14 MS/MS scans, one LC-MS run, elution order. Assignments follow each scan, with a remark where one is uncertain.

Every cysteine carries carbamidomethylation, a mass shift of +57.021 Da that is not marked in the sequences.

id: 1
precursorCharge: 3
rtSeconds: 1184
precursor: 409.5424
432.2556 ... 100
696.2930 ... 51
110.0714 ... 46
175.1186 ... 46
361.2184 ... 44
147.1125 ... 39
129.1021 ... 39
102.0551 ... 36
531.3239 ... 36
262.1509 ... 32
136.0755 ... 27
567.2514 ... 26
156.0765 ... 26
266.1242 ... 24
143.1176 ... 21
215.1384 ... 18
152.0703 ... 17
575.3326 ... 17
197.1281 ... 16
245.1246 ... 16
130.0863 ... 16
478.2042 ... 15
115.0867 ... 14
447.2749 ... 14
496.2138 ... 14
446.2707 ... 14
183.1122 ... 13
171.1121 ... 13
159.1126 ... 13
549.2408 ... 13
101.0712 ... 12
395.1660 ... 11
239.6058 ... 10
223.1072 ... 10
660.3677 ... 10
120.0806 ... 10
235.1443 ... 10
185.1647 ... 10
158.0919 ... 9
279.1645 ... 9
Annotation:
  175.1186 y1
  262.1509 y2
  361.2184 y3
  432.2556 y4
  531.3239 y5
  660.3677 y6
  266.1242 b2
  395.1660 b3
  496.2138 b4
  567.2514 b5
  696.2930 b6
  158.0919 y1-NH3
  245.1246 y2-NH3
  478.2042 b4-H2O
  239.6058 b4-H2O++
  549.2408 b5-H2O
  143.1176 int. VA-CO
  171.1121 int. VA
  101.0712 Q immonium
  102.0551 E immonium
  110.0714 H immonium
Matches:
1. HQETAEVAVSR, secure, 99%

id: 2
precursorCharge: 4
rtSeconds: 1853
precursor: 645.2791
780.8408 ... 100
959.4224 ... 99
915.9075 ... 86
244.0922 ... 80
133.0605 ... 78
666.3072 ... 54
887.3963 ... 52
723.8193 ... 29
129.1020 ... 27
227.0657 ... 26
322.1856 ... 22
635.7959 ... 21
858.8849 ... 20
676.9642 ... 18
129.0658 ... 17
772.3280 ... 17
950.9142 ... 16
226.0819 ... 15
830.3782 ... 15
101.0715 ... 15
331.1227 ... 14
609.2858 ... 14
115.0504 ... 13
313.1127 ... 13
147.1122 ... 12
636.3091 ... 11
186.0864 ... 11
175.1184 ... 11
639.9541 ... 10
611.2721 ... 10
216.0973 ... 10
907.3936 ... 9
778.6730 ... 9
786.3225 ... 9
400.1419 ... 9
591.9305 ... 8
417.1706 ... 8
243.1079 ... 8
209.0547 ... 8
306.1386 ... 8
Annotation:
  175.1184 y1
  322.1856 y2
  609.2858 y10++
  666.3072 y11++
  723.8193 y12++
  780.8408 y13++
  830.3782 y14++
  858.8849 y15++
  887.3963 y16++
  591.9305 y16+++
  915.9075 y17++
  959.4224 y18++
  639.9541 y18+++
  778.6730 y23+++
  244.0922 b2
  331.1227 b3
  772.3280 y13-NH3++
  907.3936 y17-NH3++
  950.9142 y18-NH3++
  226.0819 b2-H2O
  227.0657 b2-NH3
  313.1127 b3-H2O
  400.1419 b4-H2O
  216.0973 a2
  115.0504 int. GG
  129.0658 int. GA
  186.0864 int. GQ
  243.1079 int. GGQ
  101.0715 Q immonium
Matches:
1. DQSSGGQSGGGVNDNGAHREESEFR with an M+1 precursor, secure, 99%

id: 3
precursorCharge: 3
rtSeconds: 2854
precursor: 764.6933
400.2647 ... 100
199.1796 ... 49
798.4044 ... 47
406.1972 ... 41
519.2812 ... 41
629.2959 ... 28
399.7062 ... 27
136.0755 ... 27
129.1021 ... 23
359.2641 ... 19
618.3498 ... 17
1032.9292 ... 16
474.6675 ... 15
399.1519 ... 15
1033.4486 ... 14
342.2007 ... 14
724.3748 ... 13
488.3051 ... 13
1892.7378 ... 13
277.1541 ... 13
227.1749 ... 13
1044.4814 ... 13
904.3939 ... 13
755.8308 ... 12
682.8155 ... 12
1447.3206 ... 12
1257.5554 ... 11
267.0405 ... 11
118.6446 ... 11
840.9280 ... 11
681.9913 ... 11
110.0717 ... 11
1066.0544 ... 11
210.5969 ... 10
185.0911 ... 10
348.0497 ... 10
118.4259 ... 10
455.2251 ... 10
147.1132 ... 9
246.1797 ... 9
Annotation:
  147.1132 y1
  400.2647 y3
  798.4044 y7
  399.7062 y7++
  904.3939 y15++
  227.1749 b2
  342.2007 b3
  682.8155 b12++
  129.1021 y1-H2O
  455.2251 y8-H2O++
  199.1796 a2
  399.1519 int. PADD
  136.0755 Y immonium
Matches:
1. LLDAACAKDENYEPADDPRK with an M+1 precursor, probable, 90%

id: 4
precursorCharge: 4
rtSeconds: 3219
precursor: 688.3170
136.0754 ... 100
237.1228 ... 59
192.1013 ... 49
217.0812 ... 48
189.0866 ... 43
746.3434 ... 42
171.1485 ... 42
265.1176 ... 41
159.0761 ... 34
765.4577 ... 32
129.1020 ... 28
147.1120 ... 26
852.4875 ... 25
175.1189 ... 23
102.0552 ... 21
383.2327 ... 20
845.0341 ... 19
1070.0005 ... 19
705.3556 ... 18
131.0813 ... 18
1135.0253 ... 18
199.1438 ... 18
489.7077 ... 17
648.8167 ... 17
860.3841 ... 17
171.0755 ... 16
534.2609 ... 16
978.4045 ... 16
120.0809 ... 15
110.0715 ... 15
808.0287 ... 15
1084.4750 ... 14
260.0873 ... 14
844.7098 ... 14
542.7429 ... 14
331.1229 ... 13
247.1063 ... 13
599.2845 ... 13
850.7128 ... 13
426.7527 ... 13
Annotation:
  147.1120 y1
  765.4577 y7
  383.2327 y7++
  852.4875 y8
  426.7527 y8++
  1070.0005 y20++
  265.1176 b2
  129.1020 y1-H2O
  247.1063 b2-H2O
  237.1228 a2
  102.0552 E immonium
  110.0715 H immonium
  136.0754 Y immonium
Matches:
1. YTSEESSSELHEEESTASPSHAILK with an M+2 precursor, uncertain, 60%

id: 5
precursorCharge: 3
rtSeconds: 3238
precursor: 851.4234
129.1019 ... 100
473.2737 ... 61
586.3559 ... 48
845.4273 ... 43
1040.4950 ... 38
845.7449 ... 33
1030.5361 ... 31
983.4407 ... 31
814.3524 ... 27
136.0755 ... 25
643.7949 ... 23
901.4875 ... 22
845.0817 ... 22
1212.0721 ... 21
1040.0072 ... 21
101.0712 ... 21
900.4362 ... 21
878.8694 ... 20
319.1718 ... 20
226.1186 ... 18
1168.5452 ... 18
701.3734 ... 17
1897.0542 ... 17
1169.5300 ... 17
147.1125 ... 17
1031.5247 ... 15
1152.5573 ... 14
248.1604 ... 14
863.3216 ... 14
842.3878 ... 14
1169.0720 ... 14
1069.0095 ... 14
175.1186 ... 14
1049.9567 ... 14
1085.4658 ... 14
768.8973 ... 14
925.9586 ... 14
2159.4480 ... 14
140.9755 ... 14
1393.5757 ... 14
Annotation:
  147.1125 y1
  248.1604 y2
  473.2737 y4
  586.3559 y5
  701.3734 y6
  901.4875 y8
  1030.5361 y9
  768.8973 y13++
  1168.5452 y21++
  1212.0721 y22++
  900.4362 b9
  925.9586 b17++
  983.4407 b18++
  1040.0072 b19++
  1152.5573 b21++
  129.1019 y1-H2O
  1085.4658 b11-NH3
  845.0817 precursor-H2O+++
  845.4273 precursor-NH3+++
  226.1186 int. PQ
  101.0712 Q immonium
  136.0755 Y immonium
Matches:
1. KSAEGGLQEDSQYKETVDLPQTK with an M+1 precursor, secure, 99%

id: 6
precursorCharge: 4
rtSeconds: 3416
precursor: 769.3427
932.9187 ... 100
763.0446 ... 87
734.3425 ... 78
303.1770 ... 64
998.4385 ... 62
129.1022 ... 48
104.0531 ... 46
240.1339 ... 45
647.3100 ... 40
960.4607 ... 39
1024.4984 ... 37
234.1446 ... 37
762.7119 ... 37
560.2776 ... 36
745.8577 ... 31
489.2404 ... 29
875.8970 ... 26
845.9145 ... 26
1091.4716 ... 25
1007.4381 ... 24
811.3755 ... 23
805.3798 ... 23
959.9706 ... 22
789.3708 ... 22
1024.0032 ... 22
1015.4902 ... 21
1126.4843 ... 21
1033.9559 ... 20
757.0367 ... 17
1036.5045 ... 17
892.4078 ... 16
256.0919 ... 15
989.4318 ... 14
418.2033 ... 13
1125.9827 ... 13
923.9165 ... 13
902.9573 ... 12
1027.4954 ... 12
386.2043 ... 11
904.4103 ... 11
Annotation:
  303.1770 y2
  418.2033 y3
  489.2404 y4
  560.2776 y5
  647.3100 y6
  734.3425 y7
  805.3798 y8
  892.4078 y9
  1007.4381 y10
  745.8577 b14++
  811.3755 b15++
  875.8970 b16++
  904.4103 b17++
  932.9187 b18++
  998.4385 b19++
  1033.9559 b20++
  1091.4716 b21++
  989.4318 y10-H2O
  386.2043 b4-H2O
  923.9165 b18-H2O++
  1125.9827 b22-H2O++
  104.0531 M immonium
  1126.4843 b22-H2O++ 13C
Matches:
1. KSSTNDVSASRDELMEGGMADSASSAADQR with an M+1 precursor, secure, 99%

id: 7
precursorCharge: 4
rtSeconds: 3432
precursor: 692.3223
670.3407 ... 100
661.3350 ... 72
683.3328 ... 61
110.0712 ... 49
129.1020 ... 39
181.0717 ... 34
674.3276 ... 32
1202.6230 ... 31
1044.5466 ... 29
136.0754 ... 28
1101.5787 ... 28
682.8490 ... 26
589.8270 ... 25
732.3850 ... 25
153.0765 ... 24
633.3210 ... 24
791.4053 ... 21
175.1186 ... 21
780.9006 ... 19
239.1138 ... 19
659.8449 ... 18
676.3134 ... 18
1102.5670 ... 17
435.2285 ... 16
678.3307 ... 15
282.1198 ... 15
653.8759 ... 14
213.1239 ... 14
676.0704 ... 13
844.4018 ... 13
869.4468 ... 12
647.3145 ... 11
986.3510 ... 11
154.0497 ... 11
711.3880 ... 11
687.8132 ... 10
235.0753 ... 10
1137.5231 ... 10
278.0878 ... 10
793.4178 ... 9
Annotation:
  175.1186 y1
  633.3210 y5
  732.3850 y6
  869.4468 y7
  435.2285 y7++
  589.8270 y10++
  653.8759 y11++
  711.3880 y12++
  844.4018 y21+++
  235.0753 b2
  676.0704 precursor-CH4SO++++
  687.8132 precursor-NH3++++
  110.0712 H immonium
  136.0754 Y immonium
Matches:
1. SM(+15.99)DTKDDENEYDKPIVHVESIER with an M+1 precursor, probable, 90%

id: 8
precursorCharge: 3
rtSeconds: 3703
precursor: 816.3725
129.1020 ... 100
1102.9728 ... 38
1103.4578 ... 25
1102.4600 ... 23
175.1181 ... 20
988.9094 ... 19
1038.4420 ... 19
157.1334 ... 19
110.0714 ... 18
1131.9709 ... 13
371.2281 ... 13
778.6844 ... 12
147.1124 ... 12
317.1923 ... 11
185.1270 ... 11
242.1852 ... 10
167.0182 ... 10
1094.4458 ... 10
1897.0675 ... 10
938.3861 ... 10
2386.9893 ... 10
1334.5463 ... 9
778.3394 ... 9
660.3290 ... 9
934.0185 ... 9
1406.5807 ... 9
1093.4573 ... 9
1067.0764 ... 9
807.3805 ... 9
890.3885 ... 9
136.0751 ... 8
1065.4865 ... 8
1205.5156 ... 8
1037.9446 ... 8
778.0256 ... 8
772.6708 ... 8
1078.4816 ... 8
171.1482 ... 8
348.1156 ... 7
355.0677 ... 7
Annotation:
  175.1181 y1
  317.1923 y3
  660.3290 y6
  890.3885 y8
  1205.5156 y11
  938.3861 y17++
  988.9094 y18++
  1038.4420 y19++
  1102.9728 y20++
  778.3394 y21+++
  242.1852 b2
  371.2281 b3
  1094.4458 y20-NH3++
  110.0714 H immonium
Matches:
1. IKEVTMN(+0.98)SHAESLDDDLDDAAR with an M+1 precursor, probable, 90%

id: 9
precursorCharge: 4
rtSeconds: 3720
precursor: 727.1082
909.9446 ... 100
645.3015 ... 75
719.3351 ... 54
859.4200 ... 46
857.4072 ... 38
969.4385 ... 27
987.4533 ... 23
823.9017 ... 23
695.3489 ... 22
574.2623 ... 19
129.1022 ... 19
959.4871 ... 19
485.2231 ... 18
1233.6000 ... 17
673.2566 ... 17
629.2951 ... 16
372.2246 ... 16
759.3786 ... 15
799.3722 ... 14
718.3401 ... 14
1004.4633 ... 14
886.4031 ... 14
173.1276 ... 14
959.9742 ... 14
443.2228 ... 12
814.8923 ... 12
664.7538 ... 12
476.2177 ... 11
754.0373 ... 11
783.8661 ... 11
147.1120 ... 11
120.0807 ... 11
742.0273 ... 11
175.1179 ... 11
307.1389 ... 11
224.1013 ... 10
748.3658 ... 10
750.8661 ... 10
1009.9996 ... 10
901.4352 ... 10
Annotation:
  147.1120 y1
  719.3351 y6
  1233.6000 y11
  695.3489 y13++
  759.3786 y14++
  823.9017 y15++
  859.4200 y16++
  909.9446 y17++
  1009.9996 y19++
  754.0373 y22+++
  443.2228 b5
  574.2623 b6
  645.3015 b7
  799.3722 b9
  886.4031 b10
  987.4533 b11
  129.1022 y1-H2O
  750.8661 y14-NH3++
  814.8923 y15-H2O++
  901.4352 y17-NH3++
  969.4385 b11-H2O
  485.2231 b11-H2O++
Matches:
1. KGDAAMAPGSTVTAEQGVSADKLPMQSEK with an M+1 precursor, secure, 99%

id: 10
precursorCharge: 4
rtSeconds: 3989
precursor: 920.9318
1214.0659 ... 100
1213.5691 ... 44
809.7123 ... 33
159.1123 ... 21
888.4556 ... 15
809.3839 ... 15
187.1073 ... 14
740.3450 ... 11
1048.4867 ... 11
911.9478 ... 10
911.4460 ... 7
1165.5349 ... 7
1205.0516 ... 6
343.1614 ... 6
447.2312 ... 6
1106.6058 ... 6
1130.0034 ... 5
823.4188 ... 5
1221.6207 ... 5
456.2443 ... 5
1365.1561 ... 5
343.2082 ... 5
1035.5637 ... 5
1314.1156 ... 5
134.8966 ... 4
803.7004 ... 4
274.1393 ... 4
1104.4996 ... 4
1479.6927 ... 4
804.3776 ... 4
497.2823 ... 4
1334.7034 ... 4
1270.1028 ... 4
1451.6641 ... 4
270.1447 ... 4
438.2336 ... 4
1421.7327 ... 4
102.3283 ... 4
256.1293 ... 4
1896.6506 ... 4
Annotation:
  447.2312 y4
  1048.4867 y18++
  1130.0034 y19++
  1165.5349 y20++
  1214.0659 y21++
  809.7123 y21+++
  1314.1156 y23++
  1451.6641 y26++
  187.1073 b2
  274.1393 b3
  1365.1561 b26++
  1205.0516 y21-H2O++
  256.1293 b3-H2O
  343.1614 b4-H2O
  456.2443 b5-H2O
  159.1123 a2
Matches:
1. SVSSLSESSSTSIPAYSQTTQN(+0.98)IKEDKEMDQGSR with an M+2 precursor, uncertain, 60%
2. SVSSLSESSSTSIPAYSQ(+0.98)TTQNIKEDKEMDQGSR with an M+2 precursor, outside chance, 15%
3. SVSSLSESSSTSIPAYSQTTQ(+0.98)NIKEDKEMDQGSR with an M+2 precursor, outside chance, 15%

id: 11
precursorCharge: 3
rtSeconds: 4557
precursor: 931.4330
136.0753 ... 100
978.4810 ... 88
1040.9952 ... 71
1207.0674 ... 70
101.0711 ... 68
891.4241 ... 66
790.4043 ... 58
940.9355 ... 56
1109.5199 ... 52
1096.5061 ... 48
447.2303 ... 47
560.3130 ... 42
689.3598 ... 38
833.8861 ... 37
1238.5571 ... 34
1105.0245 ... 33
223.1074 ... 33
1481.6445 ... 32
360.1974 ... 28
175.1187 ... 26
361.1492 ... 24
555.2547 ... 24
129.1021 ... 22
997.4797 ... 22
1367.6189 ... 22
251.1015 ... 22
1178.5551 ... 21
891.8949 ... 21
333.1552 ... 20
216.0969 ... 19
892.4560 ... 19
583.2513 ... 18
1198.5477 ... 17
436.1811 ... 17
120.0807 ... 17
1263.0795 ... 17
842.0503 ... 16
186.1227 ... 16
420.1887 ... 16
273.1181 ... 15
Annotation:
  175.1187 y1
  360.1974 y4
  447.2303 y5
  560.3130 y6
  689.3598 y7
  790.4043 y8
  978.4810 y10
  1109.5199 y11
  1238.5571 y12
  1367.6189 y13
  1481.6445 y14
  833.8861 y16++
  940.9355 y18++
  997.4797 y19++
  1040.9952 y20++
  1105.0245 y21++
  1178.5551 y22++
  1207.0674 y23++
  251.1015 b2
  436.1811 b4
  583.2513 b5
  1096.5061 y21-NH3++
  1198.5477 y23-NH3++
  361.1492 b3-H2O
  223.1074 a2
  555.2547 a5
  186.1227 int. GK
  216.0969 int. SQ
  273.1181 int. SQG
  333.1552 int. QGF
  420.1887 int. SQGF
  101.0711 Q immonium
  120.0807 F immonium
  136.0753 Y immonium
Matches:
1. YSQGFQSIVDGKNEEMSTTELSGGAR with an M+1 precursor, secure, 99%

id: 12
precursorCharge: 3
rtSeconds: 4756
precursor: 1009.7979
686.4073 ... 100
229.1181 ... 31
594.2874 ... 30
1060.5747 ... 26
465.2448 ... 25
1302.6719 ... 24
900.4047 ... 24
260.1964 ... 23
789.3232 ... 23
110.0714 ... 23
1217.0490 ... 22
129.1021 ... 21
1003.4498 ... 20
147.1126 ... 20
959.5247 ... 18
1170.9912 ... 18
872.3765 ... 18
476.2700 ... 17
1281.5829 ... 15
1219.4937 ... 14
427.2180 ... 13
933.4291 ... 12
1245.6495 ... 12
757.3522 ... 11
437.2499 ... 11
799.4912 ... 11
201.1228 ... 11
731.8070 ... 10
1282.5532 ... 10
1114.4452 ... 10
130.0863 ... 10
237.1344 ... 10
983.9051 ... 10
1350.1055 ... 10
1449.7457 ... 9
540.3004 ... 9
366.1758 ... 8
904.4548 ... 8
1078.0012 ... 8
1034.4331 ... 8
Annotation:
  147.1126 y1
  260.1964 y2
  476.2700 y4
  686.4073 y6
  799.4912 y7
  959.5247 y8
  1060.5747 y9
  1245.6495 y11
  1302.6719 y12
  1449.7457 y13
  904.4548 y16++
  1078.0012 y19++
  1217.0490 y21++
  1350.1055 y23++
  900.4047 y23+++
  933.4291 y24+++
  229.1181 b2
  465.2448 b4
  594.2874 b5
  757.3522 b6
  872.3765 b7
  1219.4937 b10
  731.8070 b12++
  789.3232 b13++
  983.9051 b17++
  1034.4331 b18++
  1114.4452 b19++
  1170.9912 b20++
  129.1021 y1-H2O
  130.0863 y1-NH3
  201.1228 a2
  437.2499 a4
  1003.4498 precursor-H2O+++
  237.1344 int. VH
  366.1758 int. EVH
  427.2180 int. PLSE
  540.3004 int. PLSEI
  110.0714 H immonium
Matches:
1. VEVHEYDMTDKDDFGGQTCIPLSEIK with an M+1 precursor, secure, 99%

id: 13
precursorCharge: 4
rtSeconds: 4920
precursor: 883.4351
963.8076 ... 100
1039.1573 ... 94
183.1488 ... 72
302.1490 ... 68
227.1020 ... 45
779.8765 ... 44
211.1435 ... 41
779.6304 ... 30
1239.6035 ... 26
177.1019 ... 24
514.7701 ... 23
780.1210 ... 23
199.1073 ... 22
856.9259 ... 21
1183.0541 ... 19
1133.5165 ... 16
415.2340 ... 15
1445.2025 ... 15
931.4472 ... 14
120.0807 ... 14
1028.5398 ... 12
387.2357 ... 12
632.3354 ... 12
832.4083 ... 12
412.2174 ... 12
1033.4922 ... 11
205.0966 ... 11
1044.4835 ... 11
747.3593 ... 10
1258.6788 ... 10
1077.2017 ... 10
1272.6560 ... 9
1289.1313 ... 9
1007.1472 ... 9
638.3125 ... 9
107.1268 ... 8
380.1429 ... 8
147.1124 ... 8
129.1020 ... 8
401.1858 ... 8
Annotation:
  147.1124 y1
  632.3354 y8
  747.3593 y9
  1028.5398 y12
  514.7701 y12++
  856.9259 y19++
  1133.5165 y24++
  1183.0541 y25++
  1239.6035 y26++
  1289.1313 y27++
  931.4472 y29+++
  1445.2025 y30++
  963.8076 y30+++
  1039.1573 y32+++
  205.0966 b2
  302.1490 b3
  415.2340 b4
  129.1020 y1-H2O
  177.1019 a2
  387.2357 a4
  183.1488 int. PL-CO
  199.1073 int. PE-CO
  211.1435 int. PL
  227.1020 int. PE
  412.2174 int. PSQV
  638.3125 int. PEPSQV
  120.0807 F immonium
Matches:
1. GFPLPEPSQVIVDDAHDSRPSDAAPALDASGAGAAK with an M+1 precursor, probable, 90%

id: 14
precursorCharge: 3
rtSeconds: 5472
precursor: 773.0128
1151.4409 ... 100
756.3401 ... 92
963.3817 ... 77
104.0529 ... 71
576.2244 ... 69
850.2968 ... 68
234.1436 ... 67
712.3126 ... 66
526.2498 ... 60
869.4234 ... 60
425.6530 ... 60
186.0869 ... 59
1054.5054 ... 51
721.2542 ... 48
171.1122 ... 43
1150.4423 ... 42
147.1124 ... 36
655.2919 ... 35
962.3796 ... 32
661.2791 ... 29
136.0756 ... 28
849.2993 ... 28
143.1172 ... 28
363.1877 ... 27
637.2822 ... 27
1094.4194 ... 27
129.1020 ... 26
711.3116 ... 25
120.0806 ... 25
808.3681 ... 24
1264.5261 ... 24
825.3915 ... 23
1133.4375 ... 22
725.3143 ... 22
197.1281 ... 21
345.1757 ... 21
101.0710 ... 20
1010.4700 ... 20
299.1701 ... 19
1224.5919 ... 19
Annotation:
  147.1124 y1
  234.1436 y2
  363.1877 y3
  526.2498 y4
  655.2919 y5
  756.3401 y6
  869.4234 y7
  1054.5054 y9
  171.1122 b2
  849.2993 b8
  962.3796 b9
  1150.4423 b11
  129.1020 y1-H2O
  345.1757 y3-H2O
  637.2822 y5-H2O
  143.1172 a2
  186.0869 int. GQ
  299.1701 int. LGQ
  101.0710 Q immonium
  104.0529 M immonium
  136.0756 Y immonium
Matches:
1. LGPNGVEEIMGLGQITEYESK, carrying an iron(III) ion in place of three protons (+52.911 Da) at an undetermined site, probable, 90%

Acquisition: This one is from Marchantia polymorpha. The study compares Marchantia polymorpha knock-down mutants of the FERONIA homolog (Mpfer-1) and the MARIS homolog (Mpmri-1) with wild-type Tak-1 and Tak-2 by transcriptomics and proteomics. It asks how these cell wall integrity components regulate defense and abscisic acid responses. Sample details: run type: fraction series; material: thallus with rhizoids; pooled conditions: Tak-1, Tak-2, Mpfer-1, Mpmri-1; extract: strong cation exchange fractionation; fraction: SCX fraction 7. Digested with trypsin. Measured on Q Exactive Plus (HCD).